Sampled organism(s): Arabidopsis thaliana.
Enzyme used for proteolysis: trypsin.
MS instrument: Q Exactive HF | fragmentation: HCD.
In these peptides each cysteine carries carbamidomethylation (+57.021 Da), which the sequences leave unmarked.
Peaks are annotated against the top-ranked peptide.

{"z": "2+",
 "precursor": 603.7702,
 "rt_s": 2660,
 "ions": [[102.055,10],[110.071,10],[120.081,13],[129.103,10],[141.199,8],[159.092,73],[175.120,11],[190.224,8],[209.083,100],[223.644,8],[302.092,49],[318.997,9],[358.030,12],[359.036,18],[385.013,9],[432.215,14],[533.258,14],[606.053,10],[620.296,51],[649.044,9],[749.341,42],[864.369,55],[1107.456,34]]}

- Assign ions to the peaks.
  [(175.120, "y(1)"), (432.215, "y(4)"), (533.258, "y(5)"), (620.296, "y(6)"), (749.341, "y(7)"), (864.369, "y(8)"), (1107.456, "y(10)"), (129.103, "a(2)"), (102.055, "E immonium"), (159.092, "W immonium")]

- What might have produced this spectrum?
  VGWDESTAGER (firm, 99%)

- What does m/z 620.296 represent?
  The ion at m/z 620.296 is y(6), corresponding to the last 6 residues (STAGER), charge 1+.